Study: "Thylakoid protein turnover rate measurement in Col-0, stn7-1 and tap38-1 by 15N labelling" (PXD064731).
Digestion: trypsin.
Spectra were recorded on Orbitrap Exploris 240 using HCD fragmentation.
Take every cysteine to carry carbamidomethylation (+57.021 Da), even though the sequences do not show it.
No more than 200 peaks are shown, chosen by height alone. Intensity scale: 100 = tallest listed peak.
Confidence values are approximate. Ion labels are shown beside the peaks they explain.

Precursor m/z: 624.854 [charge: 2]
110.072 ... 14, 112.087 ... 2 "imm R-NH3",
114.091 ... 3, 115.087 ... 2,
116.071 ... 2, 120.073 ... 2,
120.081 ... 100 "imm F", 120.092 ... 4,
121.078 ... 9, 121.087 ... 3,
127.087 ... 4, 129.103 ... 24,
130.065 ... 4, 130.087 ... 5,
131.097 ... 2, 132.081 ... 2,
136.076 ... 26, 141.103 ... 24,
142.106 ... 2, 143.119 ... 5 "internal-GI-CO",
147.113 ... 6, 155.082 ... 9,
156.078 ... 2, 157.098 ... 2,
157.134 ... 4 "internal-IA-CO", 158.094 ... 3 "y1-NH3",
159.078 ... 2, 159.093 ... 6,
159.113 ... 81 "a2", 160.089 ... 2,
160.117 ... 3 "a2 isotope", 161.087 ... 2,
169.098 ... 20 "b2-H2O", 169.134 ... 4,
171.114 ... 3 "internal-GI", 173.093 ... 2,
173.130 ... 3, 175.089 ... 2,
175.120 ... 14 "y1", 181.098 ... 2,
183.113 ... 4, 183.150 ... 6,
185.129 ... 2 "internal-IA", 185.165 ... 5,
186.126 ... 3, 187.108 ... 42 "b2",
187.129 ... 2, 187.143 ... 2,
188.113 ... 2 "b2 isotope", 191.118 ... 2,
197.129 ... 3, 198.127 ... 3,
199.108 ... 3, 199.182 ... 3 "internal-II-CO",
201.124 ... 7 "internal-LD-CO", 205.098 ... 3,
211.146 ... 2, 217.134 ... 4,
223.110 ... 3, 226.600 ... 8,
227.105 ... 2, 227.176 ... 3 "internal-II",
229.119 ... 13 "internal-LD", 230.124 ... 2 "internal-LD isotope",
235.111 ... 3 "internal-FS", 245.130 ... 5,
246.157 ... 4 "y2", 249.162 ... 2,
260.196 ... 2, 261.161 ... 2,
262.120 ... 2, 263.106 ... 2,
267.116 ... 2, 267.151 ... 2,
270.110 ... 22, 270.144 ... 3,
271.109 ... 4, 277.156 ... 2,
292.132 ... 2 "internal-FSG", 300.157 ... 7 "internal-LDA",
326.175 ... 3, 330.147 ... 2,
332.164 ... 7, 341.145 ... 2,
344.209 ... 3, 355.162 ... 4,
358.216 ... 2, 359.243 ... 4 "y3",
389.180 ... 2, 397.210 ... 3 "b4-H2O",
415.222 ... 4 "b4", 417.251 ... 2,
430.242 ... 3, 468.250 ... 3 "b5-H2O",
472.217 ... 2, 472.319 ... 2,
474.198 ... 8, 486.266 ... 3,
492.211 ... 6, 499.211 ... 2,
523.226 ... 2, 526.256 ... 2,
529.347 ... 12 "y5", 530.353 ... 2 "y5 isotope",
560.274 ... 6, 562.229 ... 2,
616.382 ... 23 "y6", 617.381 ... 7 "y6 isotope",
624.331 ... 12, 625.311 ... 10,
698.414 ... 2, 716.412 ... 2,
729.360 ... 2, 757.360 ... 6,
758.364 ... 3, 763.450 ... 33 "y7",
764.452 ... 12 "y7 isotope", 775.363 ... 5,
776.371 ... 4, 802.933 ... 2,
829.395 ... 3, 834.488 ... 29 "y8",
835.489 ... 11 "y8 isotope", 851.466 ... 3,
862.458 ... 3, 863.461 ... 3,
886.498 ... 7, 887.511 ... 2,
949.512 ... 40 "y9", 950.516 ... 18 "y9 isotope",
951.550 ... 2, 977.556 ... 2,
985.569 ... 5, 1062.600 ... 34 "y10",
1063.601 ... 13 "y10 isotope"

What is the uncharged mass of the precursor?
A neutral mass of 1247.693 Da follows from (m/z − 1.00728) × 2.

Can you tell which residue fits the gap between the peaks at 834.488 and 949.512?
Gap 115.024: aspartate (D), residue mass 115.027.

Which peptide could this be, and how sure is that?
1. SVLDAFSGIIAR: near certain, 99%

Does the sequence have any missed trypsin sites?
Missed cleavages: none.

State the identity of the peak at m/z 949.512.
The signal at m/z 949.512 corresponds to y9, namely the last 9 residues (DAFSGIIAR), charge 1+.

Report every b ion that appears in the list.
b2 and b4.